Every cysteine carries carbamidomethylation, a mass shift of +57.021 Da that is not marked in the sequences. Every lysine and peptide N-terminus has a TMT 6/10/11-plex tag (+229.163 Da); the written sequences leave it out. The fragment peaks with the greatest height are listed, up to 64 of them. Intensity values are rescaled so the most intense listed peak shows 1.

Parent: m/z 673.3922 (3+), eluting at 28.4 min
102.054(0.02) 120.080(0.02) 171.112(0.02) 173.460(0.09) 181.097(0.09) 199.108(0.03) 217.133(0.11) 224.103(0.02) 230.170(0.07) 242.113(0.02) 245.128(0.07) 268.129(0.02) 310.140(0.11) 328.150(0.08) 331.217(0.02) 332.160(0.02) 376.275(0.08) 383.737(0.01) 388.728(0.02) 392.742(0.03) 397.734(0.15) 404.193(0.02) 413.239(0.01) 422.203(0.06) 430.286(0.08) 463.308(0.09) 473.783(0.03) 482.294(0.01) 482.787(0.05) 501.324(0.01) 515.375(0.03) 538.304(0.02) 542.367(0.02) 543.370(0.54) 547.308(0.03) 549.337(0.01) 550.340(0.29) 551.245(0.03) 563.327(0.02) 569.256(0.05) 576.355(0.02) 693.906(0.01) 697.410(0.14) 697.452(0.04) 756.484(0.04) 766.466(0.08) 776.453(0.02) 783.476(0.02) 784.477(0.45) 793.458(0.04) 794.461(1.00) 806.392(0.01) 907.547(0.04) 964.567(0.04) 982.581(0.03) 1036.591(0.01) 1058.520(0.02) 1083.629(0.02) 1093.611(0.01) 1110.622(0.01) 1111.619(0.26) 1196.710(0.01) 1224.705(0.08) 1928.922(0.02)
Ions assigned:
| m/z | ion |
|---|---|
| 376.275 | y1 +K |
| 463.308 | y2 +S |
| 550.340 | y3 +S |
| 697.410 | y4 +F |
| 794.461 | y5 +P |
| 397.734 | y5++ |
| 907.547 | y6 +I |
| 1036.591 | y7 +E |
| 331.217 | b1 +T |
| 430.286 | b2 +V |
| 543.370 | b3 +I |
| 697.452 | b5 +PG |
| 784.477 | b6 +S |
| 982.581 | b8 +PT |
| 1111.619 | b9 +E |
| 1224.705 | b10 +I |
| 776.453 | y5-H2O |
| 388.728 | y5-H2O++ |
| 766.466 | b6-H2O |
| 964.567 | b8-H2O |
| 1093.611 | b9-H2O |
| 515.375 | a3 |
| 756.484 | a6 |
| 1083.629 | a9 |
| 1196.710 | a10 |
| 171.112 | internal-PT-CO |
| 181.097 | internal-PT-H2O |
| 199.108 | internal-PT |
| 217.133 | internal-PF-CO |
| 224.103 | internal-PGS-H2O |
| 242.113 | internal-PGS |
| 245.128 | internal-PF |
| 310.140 | internal-PTE-H2O |
| 328.150 | internal-PTE |
| 332.160 | internal-PFS |
| 569.256 | internal-PGSPTE |
| 102.054 | immonium E |
| 120.080 | immonium F |
| 230.170 | whole tag |
Rank 1: TVIPGSPTEIPFSSK (0.99)
Mods: only the fixed ones | Chemical formula: C87[13C]8H154N18[15N]2O27 | Monoisotopic mass: 2017.1501 Da | Error: +2.3 ppm | Explained intensity: 87% | Bonds covered: 12 of 14 | From protein: Sperm acrosome-associated protein 7 (SPACA7, Q96KW9) | Residues: 28-42 | Taxon: Homo sapiens | Measured neutral mass: 2017.155 Da | Order not shown by the fragments: P4-G5, P7-T8

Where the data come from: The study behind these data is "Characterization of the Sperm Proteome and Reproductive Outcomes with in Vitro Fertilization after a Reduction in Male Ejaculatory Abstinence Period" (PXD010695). Taxonomy: Homo sapiens. Recorded for this sample: material: sperm from semen; clinical group: normal. Protein digestion was performed with trypsin. Measured on Orbitrap Fusion (HCD).